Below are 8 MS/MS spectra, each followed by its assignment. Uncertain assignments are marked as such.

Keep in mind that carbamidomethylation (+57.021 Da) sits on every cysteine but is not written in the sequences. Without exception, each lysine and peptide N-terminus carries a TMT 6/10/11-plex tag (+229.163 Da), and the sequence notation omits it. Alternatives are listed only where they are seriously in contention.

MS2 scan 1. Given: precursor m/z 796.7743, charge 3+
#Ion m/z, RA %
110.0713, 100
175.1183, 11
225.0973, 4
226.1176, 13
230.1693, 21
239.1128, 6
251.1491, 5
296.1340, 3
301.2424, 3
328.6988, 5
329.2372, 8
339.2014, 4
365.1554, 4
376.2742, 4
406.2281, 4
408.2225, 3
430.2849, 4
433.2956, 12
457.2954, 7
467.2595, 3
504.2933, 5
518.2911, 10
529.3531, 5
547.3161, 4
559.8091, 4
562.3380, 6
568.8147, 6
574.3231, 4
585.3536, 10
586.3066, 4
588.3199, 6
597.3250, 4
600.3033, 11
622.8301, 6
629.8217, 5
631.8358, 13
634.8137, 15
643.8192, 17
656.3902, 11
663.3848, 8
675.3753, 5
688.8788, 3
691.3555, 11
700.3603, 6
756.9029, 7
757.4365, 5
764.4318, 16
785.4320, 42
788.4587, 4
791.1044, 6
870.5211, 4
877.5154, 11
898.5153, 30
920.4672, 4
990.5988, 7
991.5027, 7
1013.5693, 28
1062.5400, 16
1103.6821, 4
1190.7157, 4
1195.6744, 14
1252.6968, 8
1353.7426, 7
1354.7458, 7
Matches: unidentified
Observed mass: 2387.301 Da

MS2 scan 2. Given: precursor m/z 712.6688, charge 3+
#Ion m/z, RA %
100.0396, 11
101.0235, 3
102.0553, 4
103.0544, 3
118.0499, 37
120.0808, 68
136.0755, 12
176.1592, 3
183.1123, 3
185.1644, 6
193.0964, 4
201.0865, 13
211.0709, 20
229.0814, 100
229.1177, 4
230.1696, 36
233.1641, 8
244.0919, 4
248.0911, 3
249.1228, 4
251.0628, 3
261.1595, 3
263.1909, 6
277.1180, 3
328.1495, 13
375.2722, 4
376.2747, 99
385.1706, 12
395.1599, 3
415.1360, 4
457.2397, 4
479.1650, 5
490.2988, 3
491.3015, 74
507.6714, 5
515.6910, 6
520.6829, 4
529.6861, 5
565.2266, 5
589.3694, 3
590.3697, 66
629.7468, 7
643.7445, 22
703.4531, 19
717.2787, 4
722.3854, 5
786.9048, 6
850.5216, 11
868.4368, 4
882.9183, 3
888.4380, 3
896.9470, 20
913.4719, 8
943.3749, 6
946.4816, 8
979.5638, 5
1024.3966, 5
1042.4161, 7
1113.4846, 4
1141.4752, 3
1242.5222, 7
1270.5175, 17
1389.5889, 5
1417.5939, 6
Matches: not identified
Observed mass: 2134.985 Da

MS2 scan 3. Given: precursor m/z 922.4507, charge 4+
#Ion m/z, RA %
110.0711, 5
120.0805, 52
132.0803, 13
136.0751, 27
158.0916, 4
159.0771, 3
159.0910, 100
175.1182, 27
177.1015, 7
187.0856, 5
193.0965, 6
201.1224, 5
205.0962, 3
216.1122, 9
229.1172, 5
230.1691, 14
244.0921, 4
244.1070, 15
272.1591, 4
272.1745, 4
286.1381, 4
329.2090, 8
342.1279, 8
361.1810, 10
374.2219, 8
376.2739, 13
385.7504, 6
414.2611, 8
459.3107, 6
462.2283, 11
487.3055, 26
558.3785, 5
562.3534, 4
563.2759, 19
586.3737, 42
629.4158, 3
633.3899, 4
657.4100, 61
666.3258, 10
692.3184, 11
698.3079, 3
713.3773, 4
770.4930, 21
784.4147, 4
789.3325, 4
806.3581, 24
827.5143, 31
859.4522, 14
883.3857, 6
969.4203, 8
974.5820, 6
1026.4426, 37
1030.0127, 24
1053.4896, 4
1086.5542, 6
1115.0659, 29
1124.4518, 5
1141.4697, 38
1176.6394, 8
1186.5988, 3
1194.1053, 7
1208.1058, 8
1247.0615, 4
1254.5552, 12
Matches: not identified
Observed mass: 3685.774 Da

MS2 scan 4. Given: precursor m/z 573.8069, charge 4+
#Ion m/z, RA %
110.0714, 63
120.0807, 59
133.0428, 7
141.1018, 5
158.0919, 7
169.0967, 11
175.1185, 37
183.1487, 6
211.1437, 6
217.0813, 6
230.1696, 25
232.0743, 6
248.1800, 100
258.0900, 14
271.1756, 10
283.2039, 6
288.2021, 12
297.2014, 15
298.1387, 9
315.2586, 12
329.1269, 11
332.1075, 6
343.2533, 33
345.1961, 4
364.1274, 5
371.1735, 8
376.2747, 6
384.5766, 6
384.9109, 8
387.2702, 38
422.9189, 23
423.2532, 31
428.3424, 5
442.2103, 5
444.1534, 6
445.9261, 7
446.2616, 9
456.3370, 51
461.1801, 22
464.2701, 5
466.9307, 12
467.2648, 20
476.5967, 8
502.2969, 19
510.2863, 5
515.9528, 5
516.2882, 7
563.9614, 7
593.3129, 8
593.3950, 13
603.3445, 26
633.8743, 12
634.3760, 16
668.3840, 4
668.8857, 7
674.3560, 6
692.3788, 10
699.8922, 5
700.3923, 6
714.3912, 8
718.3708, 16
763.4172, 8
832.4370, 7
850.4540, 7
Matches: no peptide assigned
Observed mass: 2291.198 Da

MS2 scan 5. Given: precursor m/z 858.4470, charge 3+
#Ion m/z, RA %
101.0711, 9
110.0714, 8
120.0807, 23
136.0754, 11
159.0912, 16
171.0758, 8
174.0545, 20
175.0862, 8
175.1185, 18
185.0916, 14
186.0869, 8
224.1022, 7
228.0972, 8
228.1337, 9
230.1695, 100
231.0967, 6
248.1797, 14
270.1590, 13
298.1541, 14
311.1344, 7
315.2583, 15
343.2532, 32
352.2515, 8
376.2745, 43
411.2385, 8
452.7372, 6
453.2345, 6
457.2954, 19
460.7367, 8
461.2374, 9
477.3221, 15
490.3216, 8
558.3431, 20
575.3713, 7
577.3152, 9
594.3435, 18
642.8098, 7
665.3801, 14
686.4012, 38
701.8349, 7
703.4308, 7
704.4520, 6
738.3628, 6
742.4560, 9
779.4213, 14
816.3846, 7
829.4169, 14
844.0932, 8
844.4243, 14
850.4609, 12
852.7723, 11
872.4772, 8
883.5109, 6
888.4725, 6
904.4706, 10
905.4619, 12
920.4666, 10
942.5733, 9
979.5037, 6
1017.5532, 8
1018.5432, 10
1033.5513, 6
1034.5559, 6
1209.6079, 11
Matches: not identified
Observed mass: 2572.319 Da

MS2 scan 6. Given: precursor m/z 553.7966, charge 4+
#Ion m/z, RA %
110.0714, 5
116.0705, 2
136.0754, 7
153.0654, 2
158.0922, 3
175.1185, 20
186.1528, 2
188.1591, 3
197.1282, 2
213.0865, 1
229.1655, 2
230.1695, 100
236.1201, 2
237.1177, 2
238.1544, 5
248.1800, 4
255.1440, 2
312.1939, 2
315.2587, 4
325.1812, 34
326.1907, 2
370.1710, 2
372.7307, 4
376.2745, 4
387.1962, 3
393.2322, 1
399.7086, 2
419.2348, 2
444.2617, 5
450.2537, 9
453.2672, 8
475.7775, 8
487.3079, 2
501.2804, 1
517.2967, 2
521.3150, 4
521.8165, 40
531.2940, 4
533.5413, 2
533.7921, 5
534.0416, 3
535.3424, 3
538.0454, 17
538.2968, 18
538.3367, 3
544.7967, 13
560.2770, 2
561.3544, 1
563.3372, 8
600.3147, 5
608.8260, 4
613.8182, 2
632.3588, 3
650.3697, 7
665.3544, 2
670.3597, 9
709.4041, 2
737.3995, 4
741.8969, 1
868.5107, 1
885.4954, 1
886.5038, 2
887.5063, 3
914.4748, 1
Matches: no confident match
Observed mass: 2211.157 Da

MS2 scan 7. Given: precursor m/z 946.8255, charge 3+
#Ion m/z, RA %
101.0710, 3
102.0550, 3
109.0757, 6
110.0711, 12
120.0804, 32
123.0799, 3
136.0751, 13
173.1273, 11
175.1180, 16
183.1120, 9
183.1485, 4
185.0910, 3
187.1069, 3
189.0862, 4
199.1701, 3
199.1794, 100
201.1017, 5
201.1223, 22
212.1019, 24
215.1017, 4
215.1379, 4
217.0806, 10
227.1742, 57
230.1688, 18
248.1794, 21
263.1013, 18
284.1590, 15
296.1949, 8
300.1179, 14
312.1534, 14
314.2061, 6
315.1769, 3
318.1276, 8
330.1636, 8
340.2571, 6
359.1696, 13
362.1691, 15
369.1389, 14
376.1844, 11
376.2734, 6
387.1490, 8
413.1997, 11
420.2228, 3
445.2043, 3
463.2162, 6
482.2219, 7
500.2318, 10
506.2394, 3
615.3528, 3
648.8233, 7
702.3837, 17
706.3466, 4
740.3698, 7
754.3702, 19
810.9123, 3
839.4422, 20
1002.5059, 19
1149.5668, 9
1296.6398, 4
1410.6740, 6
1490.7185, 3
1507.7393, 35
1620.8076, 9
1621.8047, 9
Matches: not identified
Observed mass: 2837.455 Da

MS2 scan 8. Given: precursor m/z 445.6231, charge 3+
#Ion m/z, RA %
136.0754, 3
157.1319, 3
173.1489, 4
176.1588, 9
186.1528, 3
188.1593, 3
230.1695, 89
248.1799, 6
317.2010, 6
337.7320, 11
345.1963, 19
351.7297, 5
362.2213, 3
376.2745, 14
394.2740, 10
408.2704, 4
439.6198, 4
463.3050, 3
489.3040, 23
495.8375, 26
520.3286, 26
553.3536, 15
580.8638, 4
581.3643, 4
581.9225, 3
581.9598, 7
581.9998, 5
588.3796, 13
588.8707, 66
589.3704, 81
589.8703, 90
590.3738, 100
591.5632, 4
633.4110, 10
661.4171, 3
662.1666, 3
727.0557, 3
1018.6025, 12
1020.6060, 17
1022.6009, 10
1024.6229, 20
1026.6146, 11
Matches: no reliable match
Observed mass: 1333.847 Da

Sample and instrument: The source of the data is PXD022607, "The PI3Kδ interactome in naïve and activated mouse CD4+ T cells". Sample: Mus musculus. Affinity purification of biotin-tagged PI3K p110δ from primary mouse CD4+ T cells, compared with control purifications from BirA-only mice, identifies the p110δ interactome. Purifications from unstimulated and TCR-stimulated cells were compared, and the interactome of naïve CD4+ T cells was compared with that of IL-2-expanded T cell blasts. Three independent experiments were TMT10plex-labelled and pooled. Conditions of this sample: material: CD4+ T cell blasts; extract: streptavidin affinity purification; mixed: p110δ-AviTag vs control pull-down, unstimulated vs TCR-stimulated. Proteins were subjected to digestion with trypsin. Instrument and fragmentation method: Q Exactive Plus, HCD.